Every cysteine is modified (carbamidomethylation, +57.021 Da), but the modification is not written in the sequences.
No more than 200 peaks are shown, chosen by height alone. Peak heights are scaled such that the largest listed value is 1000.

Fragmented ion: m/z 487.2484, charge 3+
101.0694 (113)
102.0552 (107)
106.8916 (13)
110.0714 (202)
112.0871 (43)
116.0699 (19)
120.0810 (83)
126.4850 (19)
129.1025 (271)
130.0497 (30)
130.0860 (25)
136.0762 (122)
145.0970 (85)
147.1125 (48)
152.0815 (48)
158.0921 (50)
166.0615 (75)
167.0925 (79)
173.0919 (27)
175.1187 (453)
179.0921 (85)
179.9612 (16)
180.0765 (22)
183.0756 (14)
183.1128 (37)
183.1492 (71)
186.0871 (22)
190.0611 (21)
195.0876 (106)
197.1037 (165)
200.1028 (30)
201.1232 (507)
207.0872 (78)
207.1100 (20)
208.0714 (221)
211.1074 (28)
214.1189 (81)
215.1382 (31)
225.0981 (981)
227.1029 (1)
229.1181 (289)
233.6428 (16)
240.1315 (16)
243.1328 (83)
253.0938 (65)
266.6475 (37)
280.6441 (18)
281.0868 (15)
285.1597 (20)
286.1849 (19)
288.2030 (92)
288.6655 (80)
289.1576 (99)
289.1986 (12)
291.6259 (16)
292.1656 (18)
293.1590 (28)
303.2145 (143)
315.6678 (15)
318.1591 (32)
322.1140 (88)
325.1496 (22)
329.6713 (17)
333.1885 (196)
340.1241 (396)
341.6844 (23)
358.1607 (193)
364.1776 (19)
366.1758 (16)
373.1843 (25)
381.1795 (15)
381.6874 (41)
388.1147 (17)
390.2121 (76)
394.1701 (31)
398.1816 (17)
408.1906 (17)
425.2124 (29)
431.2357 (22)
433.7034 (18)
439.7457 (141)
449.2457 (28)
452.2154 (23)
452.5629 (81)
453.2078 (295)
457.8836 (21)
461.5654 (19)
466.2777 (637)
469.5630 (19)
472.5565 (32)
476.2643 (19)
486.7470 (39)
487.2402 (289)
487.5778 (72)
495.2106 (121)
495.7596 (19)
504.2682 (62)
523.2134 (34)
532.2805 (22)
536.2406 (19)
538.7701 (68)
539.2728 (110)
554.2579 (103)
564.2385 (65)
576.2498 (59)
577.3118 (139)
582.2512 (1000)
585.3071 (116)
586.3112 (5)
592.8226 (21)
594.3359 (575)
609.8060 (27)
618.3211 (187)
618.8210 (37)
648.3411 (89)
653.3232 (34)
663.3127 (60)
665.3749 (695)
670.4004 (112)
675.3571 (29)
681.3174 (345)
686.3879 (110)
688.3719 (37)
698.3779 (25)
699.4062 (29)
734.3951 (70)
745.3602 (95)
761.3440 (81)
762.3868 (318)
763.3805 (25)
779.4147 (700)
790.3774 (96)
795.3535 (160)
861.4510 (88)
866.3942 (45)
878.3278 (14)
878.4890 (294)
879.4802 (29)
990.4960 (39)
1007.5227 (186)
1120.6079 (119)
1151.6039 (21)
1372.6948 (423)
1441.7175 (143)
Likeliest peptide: SHDLEVNAQYKR (near certain, 99%)
PTMs: none
Protein match: Rieske domain-containing protein (SMACR_07575, A0A8S8ZZE5)
Protein's organism: Sordaria macrospora
Neutral mass: 1458.723 Da
Peptide ends: one end was not made by the enzyme
Residues the ladder does not order: none
Annotation: 101.0694: imm Q | 102.0552: imm E | 110.0714: imm H | 112.0871: imm R-NH3 | 136.0762: imm Y | 158.0921: y1-NH3 | 175.1187: y1 | 186.0871: int(NA) | 197.1037: a2 | 200.1028: int(AQ) | 201.1232: int(DL-CO) | 207.0872: b2-H2O | 214.1189: int(VN) | 215.1382: int(LE-CO) | 225.0981: b2 | 229.1181: int(DL) | 233.6428: y3 2+ | 243.1328: int(LE) | 253.0938: int(HD) | 286.1849: y2-NH3 | 289.1576: y4-NH3 2+ | 291.6259: b5 2+ | 292.1656: int(YK) | 303.2145: y2 | 322.1140: b3-H2O | 333.1885: y5 2+ | 340.1241: b3 | 358.1607: int(DLE) | 366.1758: int(HDL) | 390.2121: y6 2+ | 398.1816: b7 2+ | 425.2124: a4 | 431.2357: y7-NH3 2+ | 433.7034: b8 2+ | 439.7457: y7 2+ | 449.2457: y3-NH3 | 453.2078: b4 | 466.2777: y3 | 495.7596: y8-NH3 2+ | 504.2682: y8 2+ | 554.2579: a5 | 564.2385: b5-H2O | 577.3118: y4-NH3 | 582.2512: b5 | 594.3359: y4 | 609.8060: y10-NH3 2+ | 618.3211: y10 2+ | 618.8210: y10 2+ M+1 | 648.3411: y5-NH3 | 653.3232: a6 | 663.3127: b6-H2O | 665.3749: y5 | 681.3174: b6 | 762.3868: y6-NH3 | 779.4147: y6 | 795.3535: b7 | 861.4510: y7-NH3 | 866.3942: b8 | 878.4890: y7 | 990.4960: y8-NH3 | 1007.5227: y8 | 1120.6079: y9 | 1372.6948: y11

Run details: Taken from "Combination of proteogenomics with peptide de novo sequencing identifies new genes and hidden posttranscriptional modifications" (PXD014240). Source species: Sordaria macrospora. Sample conditions: strain: R19027 (wild type); genotype: wild type; genome: PRJNA391581; material: mycelium; time: 7 days; medium: BMM liquid medium; method: trypsin digestion, pH 8. Enzyme used for proteolysis: trypsin.